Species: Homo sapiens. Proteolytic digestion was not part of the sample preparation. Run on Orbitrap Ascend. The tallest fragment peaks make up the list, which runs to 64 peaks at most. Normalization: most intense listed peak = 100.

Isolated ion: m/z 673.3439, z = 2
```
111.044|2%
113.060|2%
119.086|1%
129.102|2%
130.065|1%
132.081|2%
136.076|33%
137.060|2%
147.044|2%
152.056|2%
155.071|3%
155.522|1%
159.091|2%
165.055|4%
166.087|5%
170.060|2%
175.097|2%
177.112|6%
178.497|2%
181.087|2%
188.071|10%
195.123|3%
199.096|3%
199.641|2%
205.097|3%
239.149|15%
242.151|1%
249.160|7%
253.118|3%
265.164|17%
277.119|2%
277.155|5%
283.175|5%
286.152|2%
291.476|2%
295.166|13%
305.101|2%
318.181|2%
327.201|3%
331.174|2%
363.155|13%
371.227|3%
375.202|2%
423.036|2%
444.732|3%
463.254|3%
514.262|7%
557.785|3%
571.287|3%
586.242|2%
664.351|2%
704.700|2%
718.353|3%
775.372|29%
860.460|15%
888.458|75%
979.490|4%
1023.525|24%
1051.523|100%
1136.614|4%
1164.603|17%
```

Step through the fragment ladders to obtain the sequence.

Neutral mass 1344.673 Da (precursor m/z 673.3439, 2+).

b ions read from the N-terminal end; the starting point is a proton (1.007):
b2 286.152: +285.145 = a mass that would fit E + R, or V + W
b4 514.262: +228.110 = a mass that would fit D + L/I, or E + V, or M + P
b5 571.287: +57.025 = G
b6 718.353: +147.066 = F
b7 775.372: +57.019 = G
b8 888.458: +113.086 = L/I
b9 1051.523: +163.065 = Y
b10 1164.603: +113.080 = L/I
From the last b ion to the whole peptide (MH+ - H2O): 163.07 = Y

Together the steps give [285.145 Da][228.110 Da]GFGLYLY, with each open stretch written as its mass. L = Leu or Ile.

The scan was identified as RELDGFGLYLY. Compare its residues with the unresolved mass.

RE accounts for the 285.145 gap (calc. 285.144).
LD accounts for the 228.110 gap (calc. 228.111).
The whole peptide comes to 1344.671 Da, against 1344.673 measured.

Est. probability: 99%
Marked peaks: y2 at 295.17, b2 at 286.15, b4 at 514.26, b5 at 571.29, b6 at 718.35, b7 at 775.37, b8 at 888.46, b8²⁺ at 444.73, b9 at 1051.52, b10 at 1164.60, y2-H2O at 277.16, a8 at 860.46, a9 at 1023.53, a10 at 1136.61, internal GF at 205.10, internal FGL at 318.18, internal GFGL at 375.20, imm. Y at 136.08